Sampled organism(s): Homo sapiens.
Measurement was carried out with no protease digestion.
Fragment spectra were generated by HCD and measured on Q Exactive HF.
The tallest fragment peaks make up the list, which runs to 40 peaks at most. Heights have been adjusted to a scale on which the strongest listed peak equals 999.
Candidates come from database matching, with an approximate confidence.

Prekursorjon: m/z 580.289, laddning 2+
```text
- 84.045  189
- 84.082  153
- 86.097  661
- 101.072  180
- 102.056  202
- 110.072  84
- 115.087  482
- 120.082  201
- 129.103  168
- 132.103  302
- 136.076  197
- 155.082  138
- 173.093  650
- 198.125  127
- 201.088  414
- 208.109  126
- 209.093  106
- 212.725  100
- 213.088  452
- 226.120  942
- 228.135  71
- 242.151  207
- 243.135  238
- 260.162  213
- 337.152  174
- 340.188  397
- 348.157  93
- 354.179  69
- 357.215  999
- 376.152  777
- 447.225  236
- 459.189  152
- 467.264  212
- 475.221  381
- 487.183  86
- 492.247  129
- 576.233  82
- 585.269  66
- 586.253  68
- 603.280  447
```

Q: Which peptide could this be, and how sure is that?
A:
1. AEPDYVQPQL 0.99

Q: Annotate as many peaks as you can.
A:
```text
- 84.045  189 Imm-E-H2O
- 84.082  153 ?
- 86.097  661 Imm-L/I
- 101.072  180 Imm-Q
- 102.056  202 Imm-E
- 110.072  84 ?
- 115.087  482 ?
- 120.082  201 ?
- 129.103  168 ?
- 132.103  302 y1
- 136.076  197 Imm-Y
- 155.082  138 ?
- 173.093  650 a2
- 198.125  127 ?
- 201.088  414 b2
- 208.109  126 ?
- 209.093  106 ?
- 212.725  100 ?
- 213.088  452 ?
- 226.120  942 ?
- 228.135  71 ?
- 242.151  207 y2-H2O
- 243.135  238 y2-NH3
- 260.162  213 y2
- 337.152  174 ?
- 340.188  397 y3-NH3
- 348.157  93 ?
- 354.179  69 internal QPQ
- 357.215  999 y3
- 376.152  777 internal PDY
- 447.225  236 ?
- 459.189  152 ?
- 467.264  212 y4-H2O
- 475.221  381 internal PDYV
- 487.183  86 ?
- 492.247  129 ?
- 576.233  82 b5
- 585.269  66 ?
- 586.253  68 ?
- 603.280  447 internal PDYVQ
```

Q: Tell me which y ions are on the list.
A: y1, y2 and y3.

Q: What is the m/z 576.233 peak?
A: m/z 576.233 is identified as b5, representing the first 5 residues (AEPDY), charge 1+.

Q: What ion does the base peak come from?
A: At m/z 357.215: y3, corresponding to the last 3 residues (PQL), charge 1+.